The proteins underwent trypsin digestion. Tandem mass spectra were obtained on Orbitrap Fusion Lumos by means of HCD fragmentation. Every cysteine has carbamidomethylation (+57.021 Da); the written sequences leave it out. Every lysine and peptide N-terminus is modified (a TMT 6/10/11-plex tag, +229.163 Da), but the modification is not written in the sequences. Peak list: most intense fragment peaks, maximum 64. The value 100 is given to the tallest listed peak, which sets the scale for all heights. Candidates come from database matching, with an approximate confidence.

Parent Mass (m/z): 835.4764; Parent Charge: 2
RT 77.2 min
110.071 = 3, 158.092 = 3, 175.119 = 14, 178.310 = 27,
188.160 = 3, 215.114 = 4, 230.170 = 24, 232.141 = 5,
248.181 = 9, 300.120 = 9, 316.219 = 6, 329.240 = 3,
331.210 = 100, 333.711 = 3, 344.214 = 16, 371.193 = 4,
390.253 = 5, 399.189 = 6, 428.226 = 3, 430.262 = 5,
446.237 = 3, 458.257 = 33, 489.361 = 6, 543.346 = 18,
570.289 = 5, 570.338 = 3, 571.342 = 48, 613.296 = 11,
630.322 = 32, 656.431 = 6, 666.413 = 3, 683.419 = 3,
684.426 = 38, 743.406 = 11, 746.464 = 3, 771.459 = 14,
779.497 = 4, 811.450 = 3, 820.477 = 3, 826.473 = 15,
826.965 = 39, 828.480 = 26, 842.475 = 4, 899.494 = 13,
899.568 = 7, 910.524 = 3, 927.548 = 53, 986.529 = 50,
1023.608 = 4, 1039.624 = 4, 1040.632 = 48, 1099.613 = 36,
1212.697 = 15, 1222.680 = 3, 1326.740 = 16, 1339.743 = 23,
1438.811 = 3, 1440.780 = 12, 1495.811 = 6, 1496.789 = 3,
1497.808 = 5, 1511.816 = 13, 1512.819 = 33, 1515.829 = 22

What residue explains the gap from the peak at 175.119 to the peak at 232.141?
A gap of 57.022 fits glycine (G), residue mass 57.021.

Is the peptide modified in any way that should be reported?
No, none to report.

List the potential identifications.
NNLISGVIPSDVGR
Probability: 99%
Other contenders: none in contention

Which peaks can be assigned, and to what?
y1	175.119
y2	232.141
y3	331.210
y4	446.237
y6	630.322
y7	743.406
y8	842.475
y9	899.494
y10	986.529
y11	1099.613
y12	1212.697
y13	1326.740
b1	344.214
b2	458.257
b3	571.342
b4	684.426
b5	771.459
b6	828.480
b7	927.548
b8	1040.632
b11	1339.743
b12	1438.811
y1-NH3	158.092
y2-NH3	215.114
y4-H2O	428.226
y6-NH3	613.296
b4-H2O	666.413
b6-NH3	811.450
b7-NH3	910.524
b8-NH3	1023.608
a1	316.219
a2	430.262
a3	543.346
a4	656.431
p-H2O^2	826.473
p-NH3^2	826.965
internal-PSD	300.120
internal-PSDV	399.189
cleaved tag	230.170